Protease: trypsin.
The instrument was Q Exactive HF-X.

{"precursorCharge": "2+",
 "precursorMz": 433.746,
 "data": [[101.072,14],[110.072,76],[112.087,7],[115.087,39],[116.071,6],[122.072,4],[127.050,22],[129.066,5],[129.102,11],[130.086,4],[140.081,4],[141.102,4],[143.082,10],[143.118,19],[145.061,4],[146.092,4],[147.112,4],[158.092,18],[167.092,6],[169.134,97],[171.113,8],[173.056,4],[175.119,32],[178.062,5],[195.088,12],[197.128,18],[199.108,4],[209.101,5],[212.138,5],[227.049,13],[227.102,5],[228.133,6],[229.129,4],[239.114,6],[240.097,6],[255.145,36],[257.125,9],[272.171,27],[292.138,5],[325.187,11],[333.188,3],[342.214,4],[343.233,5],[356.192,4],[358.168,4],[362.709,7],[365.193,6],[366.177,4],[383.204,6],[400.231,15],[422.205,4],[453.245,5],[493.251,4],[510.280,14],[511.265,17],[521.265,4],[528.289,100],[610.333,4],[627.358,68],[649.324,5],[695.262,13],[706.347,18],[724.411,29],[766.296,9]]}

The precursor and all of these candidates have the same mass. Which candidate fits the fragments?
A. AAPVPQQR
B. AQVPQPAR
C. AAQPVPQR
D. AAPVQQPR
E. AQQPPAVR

Answer D: AAPVQQPR. b and y ions matched to peaks: 6 for A, 1 for B, 5 for C, 8 for D and 1 for E.

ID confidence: very strong
Fragment assignments: 101.07 Q immonium, 112.09 R-17 immonium, 115.09 a2, 143.08 b2, 158.09 y1-17, 169.13 PV-28 internal, 175.12 y1, 197.13 PV internal, 212.14 a3, 228.13 VQ internal, 229.13 QQ-28 internal, 255.15 y2-17, 257.13 QQ internal, 272.17 y2, 325.19 PVQ internal, 356.19 VQQ internal, 362.71 y6^2, 383.20 y3-17, 400.23 y3, 453.25 PVQQ internal, 510.28 y4-18, 511.27 y4-17, 528.29 y4, 610.33 y5-17, 627.36 y5, 724.41 y6